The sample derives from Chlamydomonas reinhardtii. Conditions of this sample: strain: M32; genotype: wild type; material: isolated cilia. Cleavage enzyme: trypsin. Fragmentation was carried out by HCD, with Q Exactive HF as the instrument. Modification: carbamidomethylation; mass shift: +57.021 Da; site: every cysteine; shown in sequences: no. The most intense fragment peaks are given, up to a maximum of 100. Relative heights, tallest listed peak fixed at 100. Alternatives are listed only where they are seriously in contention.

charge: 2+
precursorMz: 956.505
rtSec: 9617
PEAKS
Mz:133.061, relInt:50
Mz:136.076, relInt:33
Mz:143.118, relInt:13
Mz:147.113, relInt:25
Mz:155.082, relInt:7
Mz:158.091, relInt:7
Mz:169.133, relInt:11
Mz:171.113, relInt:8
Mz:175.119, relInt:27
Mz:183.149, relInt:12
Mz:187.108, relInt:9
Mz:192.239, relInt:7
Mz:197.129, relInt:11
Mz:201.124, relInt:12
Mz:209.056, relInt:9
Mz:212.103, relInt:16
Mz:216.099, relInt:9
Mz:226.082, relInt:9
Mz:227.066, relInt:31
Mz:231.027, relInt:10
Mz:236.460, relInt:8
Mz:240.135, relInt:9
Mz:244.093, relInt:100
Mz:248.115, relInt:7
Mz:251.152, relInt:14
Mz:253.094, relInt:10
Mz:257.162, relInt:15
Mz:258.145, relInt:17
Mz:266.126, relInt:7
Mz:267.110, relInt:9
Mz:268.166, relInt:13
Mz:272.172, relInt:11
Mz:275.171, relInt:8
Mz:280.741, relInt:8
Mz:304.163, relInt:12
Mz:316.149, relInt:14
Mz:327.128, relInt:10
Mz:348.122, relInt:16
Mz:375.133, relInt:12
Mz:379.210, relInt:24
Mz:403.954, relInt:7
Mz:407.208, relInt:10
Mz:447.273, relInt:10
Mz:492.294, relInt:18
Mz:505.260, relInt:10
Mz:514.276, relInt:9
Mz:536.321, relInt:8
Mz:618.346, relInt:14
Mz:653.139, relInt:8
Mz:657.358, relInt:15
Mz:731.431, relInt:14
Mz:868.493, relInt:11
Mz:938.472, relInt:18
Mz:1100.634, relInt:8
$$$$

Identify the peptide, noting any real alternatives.
DQMTDVIIQHLITEQK
Est. probability: 99%

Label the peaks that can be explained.
  244.093 b2
  227.066 b2-NH3
  147.113 y1
  379.210 internal IQH
  492.294 internal IIQH
  258.145 y2-NH3
  348.122 internal MTD
  257.162 y2-H2O
  618.346 y5
  731.431 y6
  316.149 internal TDV
  375.133 b3
  868.493 y7
  505.260 y4
  226.082 b2-H2O
  216.099 a2
  275.171 y2

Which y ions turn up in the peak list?
y1, y2, y4, y5, y6 and y7.

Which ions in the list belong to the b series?
b2 and b3.

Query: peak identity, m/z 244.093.
The ion b2 gives the peak at m/z 244.093; it corresponds to the first 2 residues (DQ), charge 1+.